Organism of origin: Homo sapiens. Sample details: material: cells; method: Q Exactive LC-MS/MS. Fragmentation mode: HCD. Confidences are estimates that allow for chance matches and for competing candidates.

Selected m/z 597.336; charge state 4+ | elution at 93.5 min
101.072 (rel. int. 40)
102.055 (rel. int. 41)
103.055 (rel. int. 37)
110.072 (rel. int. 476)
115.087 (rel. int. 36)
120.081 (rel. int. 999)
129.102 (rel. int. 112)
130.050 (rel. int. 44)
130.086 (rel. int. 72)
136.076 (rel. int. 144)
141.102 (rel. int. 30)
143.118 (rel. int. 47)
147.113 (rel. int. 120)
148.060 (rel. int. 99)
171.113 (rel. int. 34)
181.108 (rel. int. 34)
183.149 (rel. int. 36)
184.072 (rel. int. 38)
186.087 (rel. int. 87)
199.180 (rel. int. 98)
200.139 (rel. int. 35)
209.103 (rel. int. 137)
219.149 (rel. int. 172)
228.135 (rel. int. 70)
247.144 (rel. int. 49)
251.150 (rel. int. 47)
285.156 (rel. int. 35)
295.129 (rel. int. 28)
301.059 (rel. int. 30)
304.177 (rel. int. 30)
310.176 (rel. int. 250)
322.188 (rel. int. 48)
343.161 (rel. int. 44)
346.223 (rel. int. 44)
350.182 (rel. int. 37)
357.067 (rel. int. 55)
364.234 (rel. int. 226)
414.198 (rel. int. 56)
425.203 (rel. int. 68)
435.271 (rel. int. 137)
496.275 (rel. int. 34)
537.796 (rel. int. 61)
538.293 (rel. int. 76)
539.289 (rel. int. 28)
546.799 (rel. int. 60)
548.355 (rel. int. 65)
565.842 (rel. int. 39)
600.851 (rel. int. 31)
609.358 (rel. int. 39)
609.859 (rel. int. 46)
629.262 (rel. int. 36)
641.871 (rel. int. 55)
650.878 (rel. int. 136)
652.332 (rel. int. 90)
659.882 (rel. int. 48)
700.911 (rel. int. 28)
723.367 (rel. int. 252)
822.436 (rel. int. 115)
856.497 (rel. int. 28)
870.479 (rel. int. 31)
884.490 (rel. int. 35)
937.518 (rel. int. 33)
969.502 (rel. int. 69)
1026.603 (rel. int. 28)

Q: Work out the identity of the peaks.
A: y1 +K at 147.11; y2 +Y at 310.18; y3 +D at 425.20; y4 +L at 538.29; y5 +N at 652.33; y6 +A at 723.37; y7 +V at 822.44; y8 +F at 969.50; b3 +IIH at 364.23; b4 +A at 435.27; b5 +L at 548.36; b11(2+) at 565.84; b12(2+) +S at 609.36; b13(2+) +T at 659.88; y1-H2O at 129.10; y1-NH3 at 130.09; b3-H2O at 346.22; b12-NH3(2+) at 600.85; b13-H2O(2+) at 650.88; b14-NH3(2+) at 700.91; a2 at 199.18; LG-CO internal at 143.12; LG internal at 171.11; HA-CO internal at 181.11; AN internal at 186.09; NL-CO internal at 200.14; HA internal at 209.10; VF-CO internal at 219.15; NL internal at 228.14; VF internal at 247.14; IH internal at 251.15; VAN internal at 285.16; IHA internal at 322.19; NLD internal at 343.16; ANLD internal at 414.20; imm. Q at 101.07; imm. H at 110.07; imm. F at 120.08; imm. Y at 136.08; b12(2+) isotope at 609.86

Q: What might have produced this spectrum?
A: IIHALQAGRLGSTVFVANLDYK
Conf.: confident, 99%

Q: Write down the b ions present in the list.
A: b3, b4, b5, b11, b12 and b13.

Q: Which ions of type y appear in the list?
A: y1, y2, y3, y4, y5, y6, y7 and y8.

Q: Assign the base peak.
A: The peak at m/z 120.081 comes from imm. F, that is, the immonium ion of phenylalanine.